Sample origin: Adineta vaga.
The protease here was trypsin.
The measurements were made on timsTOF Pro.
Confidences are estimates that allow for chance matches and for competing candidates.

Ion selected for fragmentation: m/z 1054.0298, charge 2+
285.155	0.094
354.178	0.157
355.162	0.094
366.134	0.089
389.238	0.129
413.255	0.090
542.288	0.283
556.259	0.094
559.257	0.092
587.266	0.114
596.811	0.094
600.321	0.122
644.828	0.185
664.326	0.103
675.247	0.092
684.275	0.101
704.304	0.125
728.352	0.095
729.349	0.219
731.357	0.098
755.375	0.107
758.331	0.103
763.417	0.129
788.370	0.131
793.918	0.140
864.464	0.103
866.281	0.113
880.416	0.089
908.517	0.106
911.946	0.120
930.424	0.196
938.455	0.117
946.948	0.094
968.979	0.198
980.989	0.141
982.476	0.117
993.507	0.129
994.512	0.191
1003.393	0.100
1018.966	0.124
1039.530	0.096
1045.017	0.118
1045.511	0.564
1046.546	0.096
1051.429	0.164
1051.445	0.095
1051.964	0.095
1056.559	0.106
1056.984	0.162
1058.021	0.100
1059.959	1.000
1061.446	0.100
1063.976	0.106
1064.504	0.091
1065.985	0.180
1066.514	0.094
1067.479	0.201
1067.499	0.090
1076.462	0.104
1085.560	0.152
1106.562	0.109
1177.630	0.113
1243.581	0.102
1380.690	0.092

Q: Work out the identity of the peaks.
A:
763.417 → y7
864.464 → y8
993.507 → y9
1177.630 → y11
911.946 → y17++
968.979 → y18++
285.155 → b3
413.255 → b4
542.288 → b5
728.352 → b7
930.424 → b9
1243.581 → b12
1045.017 → prec-H2O++
1045.511 → prec-NH3++

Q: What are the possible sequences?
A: AVNKEGESDALETTETTLAK
Certainty: almost certain

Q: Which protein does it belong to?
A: non-specific serine/threonine protein kinase (EDS130_LOCUS4074, A0A813RT56, Adineta ricciae), residues 1212 to 1231; number of other genes with the same peptide: 2.

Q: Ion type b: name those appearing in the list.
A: b3, b4, b5, b7, b9 and b12.

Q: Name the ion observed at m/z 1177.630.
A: The peak at m/z 1177.630 is y11: the last 11 residues (ALETTETTLAK), charge 1+.

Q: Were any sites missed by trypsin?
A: It contains 1, located after K4.